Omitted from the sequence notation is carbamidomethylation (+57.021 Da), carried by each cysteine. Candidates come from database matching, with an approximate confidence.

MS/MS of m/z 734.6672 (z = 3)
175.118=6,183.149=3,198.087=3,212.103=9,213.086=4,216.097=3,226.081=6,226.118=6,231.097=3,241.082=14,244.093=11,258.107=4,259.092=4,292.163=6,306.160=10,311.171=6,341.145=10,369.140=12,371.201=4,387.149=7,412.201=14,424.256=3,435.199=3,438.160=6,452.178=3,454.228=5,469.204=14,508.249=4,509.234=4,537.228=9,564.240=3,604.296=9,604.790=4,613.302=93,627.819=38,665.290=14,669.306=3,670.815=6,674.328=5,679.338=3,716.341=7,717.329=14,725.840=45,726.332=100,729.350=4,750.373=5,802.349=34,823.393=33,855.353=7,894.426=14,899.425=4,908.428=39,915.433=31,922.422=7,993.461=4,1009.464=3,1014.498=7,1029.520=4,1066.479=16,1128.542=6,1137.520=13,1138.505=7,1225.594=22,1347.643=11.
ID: EEQPGADQPLAGDAPPEEHSK
Assignment confidence: firm
Competing matches: n/a
Chemical formula: C92H140N26O37
Monoisotopic mass: 2200.9873 Da
Precursor error: -3.4 ppm
Explained intensity: 41%
Backbone bonds with an ion: 10 of 20
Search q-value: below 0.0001
Measured neutral mass: 2200.980 Da
Ions assigned: y6 (726.332), y18^2+ (908.428), y7 (823.393), y10 (1066.479), b2-H2O (241.082), y8 (894.426), internal PGADQ (469.204), y7^2+ (412.201), y11 (1137.520), b3-H2O (369.140), y13 (1347.643), b8 (855.353), b3 (387.149), internal PGA (226.118), y13^2+ (674.328), internal DQPL (454.228), y14-H2O^2+ (729.350), y3 (371.201), b2 (259.092), y18-H2O^2+ (899.425), a2 (231.097), y9 (1009.464)
Likely co-fragmented peptide: QDPNVLHTEEMR, 2+, precursor 734.84. Ions: y1 (175.118), b2 (244.093), y2 (306.160), b3 (341.145), y3 (435.199), y4 (564.240), y5 (665.290), y6 (802.349), y7 (915.433), y8 (1014.498), y9 (1128.542), y10 (1225.594)

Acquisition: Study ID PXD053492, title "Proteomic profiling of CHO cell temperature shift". Derived from Cricetulus griseus. Experimental condition: strain: CHO-K1 (monoclonal antibody producing); material: cells; medium: SFM-II; treatment: 37 °C (no shift). Proteins were cut into peptides with trypsin. The instrument was Orbitrap Eclipse, and the fragmentation method was HCD.